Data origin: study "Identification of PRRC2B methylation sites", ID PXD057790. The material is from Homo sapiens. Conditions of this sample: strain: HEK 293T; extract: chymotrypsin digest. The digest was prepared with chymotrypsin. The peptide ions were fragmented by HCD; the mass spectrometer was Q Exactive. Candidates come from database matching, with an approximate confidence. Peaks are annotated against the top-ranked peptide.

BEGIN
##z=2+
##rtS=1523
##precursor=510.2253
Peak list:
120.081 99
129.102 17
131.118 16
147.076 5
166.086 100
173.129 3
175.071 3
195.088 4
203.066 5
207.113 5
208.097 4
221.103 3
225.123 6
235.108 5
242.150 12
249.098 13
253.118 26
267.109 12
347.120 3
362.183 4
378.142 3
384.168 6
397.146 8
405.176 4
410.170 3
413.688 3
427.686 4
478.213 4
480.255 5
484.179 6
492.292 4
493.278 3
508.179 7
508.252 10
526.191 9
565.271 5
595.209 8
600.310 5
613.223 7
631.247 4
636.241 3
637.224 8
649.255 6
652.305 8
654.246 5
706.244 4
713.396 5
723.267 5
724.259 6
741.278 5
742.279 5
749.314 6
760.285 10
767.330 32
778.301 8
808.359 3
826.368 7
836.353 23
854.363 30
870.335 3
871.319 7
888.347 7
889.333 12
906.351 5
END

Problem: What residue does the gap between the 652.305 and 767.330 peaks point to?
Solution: They sit 115.025 apart, and that matches aspartate (D) (residue mass 115.027).

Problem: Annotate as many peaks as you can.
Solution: 166.086 = y1+, 253.118 = y2+, 649.255 = y6+, 778.301 = y7+, 906.351 = y8+, 242.150 = b2+, 508.252 = b4+, 565.271 = b5+, 652.305 = b6+, 767.330 = b7+, 384.168 = b7++, 854.363 = b8+, 427.686 = b8++, 235.108 = y2-H2O+, 631.247 = y6-H2O+, 760.285 = y7-H2O+, 888.347 = y8-H2O+, 889.333 = y8-NH3+, 225.123 = b2-NH3+, 749.314 = b7-H2O+, 836.353 = b8-H2O+, 480.255 = a4+, 826.368 = a8+, 175.071 = internal-SD-CO, 195.088 = internal-HG, 203.066 = internal-SD, 249.098 = internal-EH-H2O, 267.109 = internal-EH, 347.120 = internal-GSDS, 397.146 = internal-HGSD, 120.081 = immonium F

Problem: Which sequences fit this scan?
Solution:
1) LQEHGSDSF - firm

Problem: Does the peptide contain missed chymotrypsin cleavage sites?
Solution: Total missed: 1 (after L1).

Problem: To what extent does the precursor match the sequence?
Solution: +0.4 ppm, based on a calculated m/z of 510.2251.

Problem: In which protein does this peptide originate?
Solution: Peptidyl-prolyl cis-trans isomerase FKBP3 (FKBP3, Q00688), residues 29 to 37.